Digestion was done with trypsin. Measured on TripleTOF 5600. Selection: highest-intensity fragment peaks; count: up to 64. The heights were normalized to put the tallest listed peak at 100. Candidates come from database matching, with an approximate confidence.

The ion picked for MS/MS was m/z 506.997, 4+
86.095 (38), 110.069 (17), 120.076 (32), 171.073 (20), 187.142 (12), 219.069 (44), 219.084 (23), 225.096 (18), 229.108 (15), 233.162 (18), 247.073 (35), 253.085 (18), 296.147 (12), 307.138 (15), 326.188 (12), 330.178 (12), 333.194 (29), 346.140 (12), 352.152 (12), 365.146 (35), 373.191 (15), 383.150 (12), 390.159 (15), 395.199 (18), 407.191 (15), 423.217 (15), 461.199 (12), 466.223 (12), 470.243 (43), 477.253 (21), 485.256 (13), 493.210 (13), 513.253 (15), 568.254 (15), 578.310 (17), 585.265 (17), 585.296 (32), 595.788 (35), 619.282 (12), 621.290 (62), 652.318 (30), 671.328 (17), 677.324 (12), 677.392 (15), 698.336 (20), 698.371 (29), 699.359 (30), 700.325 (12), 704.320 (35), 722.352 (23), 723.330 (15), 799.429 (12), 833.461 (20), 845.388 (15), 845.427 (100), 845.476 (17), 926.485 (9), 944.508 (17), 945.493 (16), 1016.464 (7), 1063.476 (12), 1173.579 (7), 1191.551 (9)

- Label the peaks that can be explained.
  y2 = 333.194, y3 = 470.243, y5 = 698.371, y6 = 845.427, y6^2 = 423.217, y7 = 944.508, y9^2 = 595.788, y10^2 = 652.318, b3 = 407.191, b5 = 621.290, y4-17 = 568.254, y7-18 = 926.485, b3-17 = 390.159, b6-18 = 704.320, b9-18 = 1063.476, internal DMVF = 493.210, L/I immonium = 86.095, H immonium = 110.069

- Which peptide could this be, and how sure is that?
  KYDVDTLDMVFLDHWK, probability 0.99

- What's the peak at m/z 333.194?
  It is y2 at m/z 333.194: the last 2 residues (WK), charge 1+.